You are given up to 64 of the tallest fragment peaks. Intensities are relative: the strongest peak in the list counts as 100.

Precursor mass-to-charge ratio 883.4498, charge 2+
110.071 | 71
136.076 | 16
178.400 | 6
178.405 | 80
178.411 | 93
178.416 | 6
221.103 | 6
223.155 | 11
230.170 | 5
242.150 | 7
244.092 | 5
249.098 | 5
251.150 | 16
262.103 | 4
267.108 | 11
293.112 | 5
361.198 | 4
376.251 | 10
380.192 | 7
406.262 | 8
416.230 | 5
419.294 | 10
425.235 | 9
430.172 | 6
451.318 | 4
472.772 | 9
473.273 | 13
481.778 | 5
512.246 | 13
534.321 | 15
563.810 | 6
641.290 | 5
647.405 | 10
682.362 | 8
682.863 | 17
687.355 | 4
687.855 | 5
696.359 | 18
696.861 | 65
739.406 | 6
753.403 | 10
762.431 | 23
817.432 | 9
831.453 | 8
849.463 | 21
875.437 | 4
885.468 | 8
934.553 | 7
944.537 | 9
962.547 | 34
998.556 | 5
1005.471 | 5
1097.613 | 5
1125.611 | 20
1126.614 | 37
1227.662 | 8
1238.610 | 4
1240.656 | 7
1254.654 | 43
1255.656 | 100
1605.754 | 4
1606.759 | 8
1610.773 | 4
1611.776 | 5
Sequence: [+304.2071]-TQIDSLYEHIQD (prob. 0.99)
Formula: C71[13C]7H121N17[15N]2O27 | Theoretical neutral mass: 1764.8855 Da | Precursor mass error: -0.2 ppm | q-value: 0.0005 | Protein match: Long-chain-fatty-acid--CoA ligase 5 (ACSL5, Q9ULC5) | Position in protein: 672-683 | Neutral mass: 1764.885 Da
Matched peaks: 110.071 is H immonium, 136.076 is Y immonium, 244.092 is y2-H2O+, 262.103 is y2+, 380.192 is int EHI, 406.262 is b1+, 430.172 is int YEH, 512.246 is y4+, 534.321 is b2+, 641.290 is y5+, 647.405 is b3+, 687.355 is b9-H2O++, 687.855 is b9-H2O++ isotope, 696.359 is b9++, 762.431 is b4+, 831.453 is b5-H2O+, 849.463 is b5+, 934.553 is a6+, 944.537 is b6-H2O+, 962.547 is b6+, 1097.613 is a7+, 1125.611 is b7+, 1254.654 is b8+

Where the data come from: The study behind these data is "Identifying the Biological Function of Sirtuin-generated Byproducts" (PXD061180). Species: Homo sapiens. Sample details: strain: HCT116; material: cell lysate; extract: soluble fraction after 48-58 °C heat gradient; multiplexed treatments: water control, O-acetyl-ADP-ribose, ADP-ribose, nicotinamide, NAD, AMP (1 mM each). The protease used was trypsin. Instrument used: Orbitrap Fusion Lumos. Fragmentation used: HCD.